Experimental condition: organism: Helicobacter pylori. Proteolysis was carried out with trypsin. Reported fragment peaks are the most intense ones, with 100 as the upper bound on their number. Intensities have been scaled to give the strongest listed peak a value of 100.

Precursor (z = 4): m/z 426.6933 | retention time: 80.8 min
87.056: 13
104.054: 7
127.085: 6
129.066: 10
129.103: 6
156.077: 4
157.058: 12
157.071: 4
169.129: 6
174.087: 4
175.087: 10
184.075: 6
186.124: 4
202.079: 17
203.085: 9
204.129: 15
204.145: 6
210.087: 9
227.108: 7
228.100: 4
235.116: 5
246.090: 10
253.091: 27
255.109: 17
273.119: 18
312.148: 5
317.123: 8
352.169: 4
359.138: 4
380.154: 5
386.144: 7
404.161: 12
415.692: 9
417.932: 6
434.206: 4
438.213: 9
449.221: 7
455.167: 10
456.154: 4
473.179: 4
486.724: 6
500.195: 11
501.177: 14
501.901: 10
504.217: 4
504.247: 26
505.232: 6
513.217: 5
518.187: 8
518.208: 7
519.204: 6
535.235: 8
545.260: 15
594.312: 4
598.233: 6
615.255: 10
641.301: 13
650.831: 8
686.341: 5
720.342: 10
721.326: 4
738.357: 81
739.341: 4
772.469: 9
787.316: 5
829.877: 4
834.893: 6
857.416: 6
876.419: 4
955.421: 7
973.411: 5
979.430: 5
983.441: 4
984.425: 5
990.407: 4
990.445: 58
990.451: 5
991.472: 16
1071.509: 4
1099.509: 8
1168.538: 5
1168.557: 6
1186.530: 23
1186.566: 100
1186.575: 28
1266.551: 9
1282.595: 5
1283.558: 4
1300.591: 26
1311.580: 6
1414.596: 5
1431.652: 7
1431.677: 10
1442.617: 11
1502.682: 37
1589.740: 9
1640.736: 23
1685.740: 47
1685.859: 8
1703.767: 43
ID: (+57.02)-GSAMNPVDHPHGGGEGK
Estimated probability: 0.65
Assignments: 504.247 y6+, 641.301 y7+, 738.357 y8+, 438.213 y9++, 990.445 y10+, 545.260 y11++, 1186.566 y12+, 1300.591 y13+, 434.206 y13+++, 1431.652 y14+, 1502.682 y15+, 1589.740 y16+, 202.079 b2+, 273.119 b3+, 404.161 b4+, 518.208 b5+, 615.255 b6+, 129.103 y1-H2O+, 186.124 y2-H2O+, 312.148 y7-H2O++, 720.342 y8-H2O+, 721.326 y8-NH3+, 857.416 y9-H2O+, 973.411 y10-NH3+, 486.724 y10-H2O++, 1071.509 y11-H2O+, 1168.557 y12-H2O+, 1282.595 y13-H2O+, 1283.558 y13-NH3+, 1414.596 y14-NH3+, 184.075 b2-H2O+, 255.109 b3-H2O+, 386.144 b4-H2O+, 500.195 b5-H2O+, 501.177 b5-NH3+, 598.233 b6-NH3+, 87.056 a1+, 174.087 a2+, 1703.767 precursor+, 203.085 int. AM, 246.090 int. MN, 104.054 imm M